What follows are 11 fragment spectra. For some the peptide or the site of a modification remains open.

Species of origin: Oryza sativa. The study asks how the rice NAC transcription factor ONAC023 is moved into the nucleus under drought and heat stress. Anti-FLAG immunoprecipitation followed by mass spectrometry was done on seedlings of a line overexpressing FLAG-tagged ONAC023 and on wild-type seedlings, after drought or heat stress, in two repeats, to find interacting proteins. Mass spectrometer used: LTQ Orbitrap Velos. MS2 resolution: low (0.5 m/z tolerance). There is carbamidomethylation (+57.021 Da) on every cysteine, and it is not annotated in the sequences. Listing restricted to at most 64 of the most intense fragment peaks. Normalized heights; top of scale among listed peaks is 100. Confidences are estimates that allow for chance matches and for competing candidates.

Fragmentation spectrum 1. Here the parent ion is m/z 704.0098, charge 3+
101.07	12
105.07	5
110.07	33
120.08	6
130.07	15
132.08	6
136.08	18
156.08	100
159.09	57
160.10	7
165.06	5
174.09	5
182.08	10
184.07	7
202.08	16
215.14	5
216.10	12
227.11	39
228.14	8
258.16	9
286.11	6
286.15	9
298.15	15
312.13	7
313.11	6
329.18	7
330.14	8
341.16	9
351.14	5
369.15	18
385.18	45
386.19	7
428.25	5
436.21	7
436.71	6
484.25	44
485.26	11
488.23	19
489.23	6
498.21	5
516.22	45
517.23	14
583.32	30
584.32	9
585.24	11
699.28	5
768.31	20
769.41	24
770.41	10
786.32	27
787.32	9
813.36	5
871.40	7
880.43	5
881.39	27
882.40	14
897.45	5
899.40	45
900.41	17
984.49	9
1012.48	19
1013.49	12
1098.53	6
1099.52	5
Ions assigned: -
Leading candidate: none found

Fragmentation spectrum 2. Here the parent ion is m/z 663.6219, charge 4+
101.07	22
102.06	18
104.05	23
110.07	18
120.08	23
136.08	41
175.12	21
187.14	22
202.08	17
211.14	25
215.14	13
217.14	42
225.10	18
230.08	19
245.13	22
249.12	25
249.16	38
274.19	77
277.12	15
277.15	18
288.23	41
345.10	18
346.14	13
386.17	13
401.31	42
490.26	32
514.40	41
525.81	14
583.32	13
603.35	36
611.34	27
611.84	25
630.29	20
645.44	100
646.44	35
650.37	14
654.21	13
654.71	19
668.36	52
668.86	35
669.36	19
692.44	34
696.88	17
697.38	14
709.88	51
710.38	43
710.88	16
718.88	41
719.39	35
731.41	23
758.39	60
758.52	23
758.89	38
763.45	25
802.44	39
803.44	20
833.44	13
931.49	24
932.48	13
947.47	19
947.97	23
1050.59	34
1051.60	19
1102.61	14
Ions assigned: -
Leading candidate: unassigned

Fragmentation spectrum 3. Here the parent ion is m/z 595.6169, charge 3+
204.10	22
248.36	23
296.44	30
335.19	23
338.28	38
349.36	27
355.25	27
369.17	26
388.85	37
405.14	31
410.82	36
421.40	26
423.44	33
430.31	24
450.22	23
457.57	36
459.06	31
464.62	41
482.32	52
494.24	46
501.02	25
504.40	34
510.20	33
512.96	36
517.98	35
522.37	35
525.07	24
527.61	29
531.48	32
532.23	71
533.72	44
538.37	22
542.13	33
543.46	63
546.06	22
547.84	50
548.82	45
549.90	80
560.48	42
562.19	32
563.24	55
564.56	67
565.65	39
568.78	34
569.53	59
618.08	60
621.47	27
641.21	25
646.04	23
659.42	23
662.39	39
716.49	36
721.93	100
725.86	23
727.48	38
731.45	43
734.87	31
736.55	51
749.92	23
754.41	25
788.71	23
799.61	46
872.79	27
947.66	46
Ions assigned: -
Leading candidate: no reliable match

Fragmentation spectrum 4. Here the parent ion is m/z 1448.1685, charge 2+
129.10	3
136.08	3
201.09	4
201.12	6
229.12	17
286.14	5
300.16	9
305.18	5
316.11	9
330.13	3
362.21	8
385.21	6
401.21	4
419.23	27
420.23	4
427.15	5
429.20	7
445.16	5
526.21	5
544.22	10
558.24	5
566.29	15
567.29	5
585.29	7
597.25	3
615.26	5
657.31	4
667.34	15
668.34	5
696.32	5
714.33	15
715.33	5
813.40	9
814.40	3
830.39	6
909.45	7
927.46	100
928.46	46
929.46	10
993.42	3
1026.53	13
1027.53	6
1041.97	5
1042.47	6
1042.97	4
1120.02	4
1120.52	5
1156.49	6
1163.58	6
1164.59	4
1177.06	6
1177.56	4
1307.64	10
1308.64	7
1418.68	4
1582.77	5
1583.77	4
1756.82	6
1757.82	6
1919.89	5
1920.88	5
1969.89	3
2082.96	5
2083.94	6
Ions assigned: -
Leading candidate: unassigned

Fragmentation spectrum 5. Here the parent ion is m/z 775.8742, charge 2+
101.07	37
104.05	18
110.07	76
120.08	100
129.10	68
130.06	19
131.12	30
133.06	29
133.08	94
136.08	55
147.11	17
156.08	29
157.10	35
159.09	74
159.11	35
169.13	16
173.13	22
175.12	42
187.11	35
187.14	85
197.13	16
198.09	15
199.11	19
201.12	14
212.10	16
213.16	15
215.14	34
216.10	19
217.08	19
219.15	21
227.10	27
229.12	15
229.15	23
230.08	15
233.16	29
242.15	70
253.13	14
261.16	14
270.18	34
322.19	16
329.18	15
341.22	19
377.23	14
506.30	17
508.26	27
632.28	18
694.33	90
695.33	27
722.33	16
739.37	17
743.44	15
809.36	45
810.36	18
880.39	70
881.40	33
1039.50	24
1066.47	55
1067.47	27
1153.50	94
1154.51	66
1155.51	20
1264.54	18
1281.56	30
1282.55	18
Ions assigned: -
Leading candidate: not identified

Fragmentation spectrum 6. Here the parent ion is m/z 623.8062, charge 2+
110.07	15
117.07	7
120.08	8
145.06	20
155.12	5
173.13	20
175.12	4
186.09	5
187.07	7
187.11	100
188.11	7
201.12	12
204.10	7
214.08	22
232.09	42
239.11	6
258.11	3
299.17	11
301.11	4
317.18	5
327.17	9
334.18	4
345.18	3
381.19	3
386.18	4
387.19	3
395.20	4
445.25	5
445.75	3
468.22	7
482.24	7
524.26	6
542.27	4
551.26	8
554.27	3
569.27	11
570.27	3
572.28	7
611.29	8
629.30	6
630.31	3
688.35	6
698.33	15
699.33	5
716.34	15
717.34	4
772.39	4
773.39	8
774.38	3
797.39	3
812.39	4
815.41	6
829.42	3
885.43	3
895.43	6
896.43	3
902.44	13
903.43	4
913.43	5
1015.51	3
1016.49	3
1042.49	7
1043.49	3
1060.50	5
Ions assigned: -
Leading candidate: no confident match

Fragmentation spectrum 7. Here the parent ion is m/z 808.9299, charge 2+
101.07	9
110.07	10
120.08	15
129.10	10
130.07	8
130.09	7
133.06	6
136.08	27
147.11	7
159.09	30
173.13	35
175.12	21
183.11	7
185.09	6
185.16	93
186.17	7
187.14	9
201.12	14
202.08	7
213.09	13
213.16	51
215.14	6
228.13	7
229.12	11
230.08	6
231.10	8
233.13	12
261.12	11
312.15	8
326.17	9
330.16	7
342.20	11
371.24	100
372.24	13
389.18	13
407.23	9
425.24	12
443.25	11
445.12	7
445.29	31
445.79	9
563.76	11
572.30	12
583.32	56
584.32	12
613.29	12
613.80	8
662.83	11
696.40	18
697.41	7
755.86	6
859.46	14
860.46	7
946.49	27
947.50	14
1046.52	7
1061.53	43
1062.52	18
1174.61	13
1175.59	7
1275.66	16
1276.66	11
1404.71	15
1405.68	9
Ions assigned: -
Leading candidate: no reliable match

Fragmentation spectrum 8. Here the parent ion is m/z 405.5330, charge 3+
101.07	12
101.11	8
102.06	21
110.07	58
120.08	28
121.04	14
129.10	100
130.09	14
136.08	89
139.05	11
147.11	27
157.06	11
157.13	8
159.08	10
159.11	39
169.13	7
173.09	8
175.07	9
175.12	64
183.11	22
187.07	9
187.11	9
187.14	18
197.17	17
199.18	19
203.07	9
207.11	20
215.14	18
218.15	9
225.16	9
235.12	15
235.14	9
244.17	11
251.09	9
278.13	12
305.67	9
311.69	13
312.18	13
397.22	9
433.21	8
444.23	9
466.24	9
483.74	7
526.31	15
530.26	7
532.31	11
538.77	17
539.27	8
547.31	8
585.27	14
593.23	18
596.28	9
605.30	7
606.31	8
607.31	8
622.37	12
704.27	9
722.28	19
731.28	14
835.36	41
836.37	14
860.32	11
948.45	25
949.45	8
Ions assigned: y1 = 147.11; y2 = 218.15; y2 2+ = 110.07; b3 2+ = 173.09; b5 = 530.26; a1 = 101.07; y1-H2O or b2 2+ = 129.10
Leading candidate: KQSSVAQST(ph)AK - speculative, 30%; else KQSSVAQS(ph)TAK - speculative, 20%; else KQSS(ph)VAQSTAK - speculative, 20%; else KQS(ph)SVAQSTAK - speculative, 15%

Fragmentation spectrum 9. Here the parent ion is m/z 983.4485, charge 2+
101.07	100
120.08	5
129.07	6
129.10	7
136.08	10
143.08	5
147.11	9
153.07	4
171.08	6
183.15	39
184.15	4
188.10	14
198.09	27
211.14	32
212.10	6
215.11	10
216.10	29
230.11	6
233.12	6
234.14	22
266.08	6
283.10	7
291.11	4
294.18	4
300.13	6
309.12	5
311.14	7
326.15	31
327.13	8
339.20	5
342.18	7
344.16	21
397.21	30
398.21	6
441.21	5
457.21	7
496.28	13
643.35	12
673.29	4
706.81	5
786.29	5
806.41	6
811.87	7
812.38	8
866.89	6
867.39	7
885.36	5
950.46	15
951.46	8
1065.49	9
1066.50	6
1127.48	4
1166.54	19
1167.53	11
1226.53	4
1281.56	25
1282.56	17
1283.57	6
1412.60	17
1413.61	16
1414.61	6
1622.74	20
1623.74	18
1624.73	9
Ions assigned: -
Leading candidate: none found

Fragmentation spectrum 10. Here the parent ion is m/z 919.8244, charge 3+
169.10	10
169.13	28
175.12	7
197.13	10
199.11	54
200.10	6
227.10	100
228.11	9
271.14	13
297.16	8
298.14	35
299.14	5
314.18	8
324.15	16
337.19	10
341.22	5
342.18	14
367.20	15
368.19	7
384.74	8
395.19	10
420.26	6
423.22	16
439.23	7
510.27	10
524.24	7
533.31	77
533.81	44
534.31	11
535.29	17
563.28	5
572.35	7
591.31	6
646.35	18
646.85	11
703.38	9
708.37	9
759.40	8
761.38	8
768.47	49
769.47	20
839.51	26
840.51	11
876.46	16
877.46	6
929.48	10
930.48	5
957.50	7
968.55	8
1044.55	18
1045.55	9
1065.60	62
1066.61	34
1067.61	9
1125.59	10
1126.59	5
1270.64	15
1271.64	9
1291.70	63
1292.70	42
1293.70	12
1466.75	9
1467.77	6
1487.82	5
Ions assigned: -
Leading candidate: not identified

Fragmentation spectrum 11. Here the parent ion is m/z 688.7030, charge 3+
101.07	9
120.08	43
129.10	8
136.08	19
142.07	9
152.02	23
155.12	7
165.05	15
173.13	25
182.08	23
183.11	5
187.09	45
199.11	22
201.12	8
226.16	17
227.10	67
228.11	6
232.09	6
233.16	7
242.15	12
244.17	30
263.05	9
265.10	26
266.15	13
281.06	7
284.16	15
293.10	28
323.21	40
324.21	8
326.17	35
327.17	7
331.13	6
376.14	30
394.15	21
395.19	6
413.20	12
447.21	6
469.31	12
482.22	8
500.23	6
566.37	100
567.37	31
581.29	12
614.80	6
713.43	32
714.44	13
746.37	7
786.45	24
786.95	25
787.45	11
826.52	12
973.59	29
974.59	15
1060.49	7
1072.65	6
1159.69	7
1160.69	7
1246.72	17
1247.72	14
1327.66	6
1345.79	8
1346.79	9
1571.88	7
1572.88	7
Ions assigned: -
Leading candidate: no confident match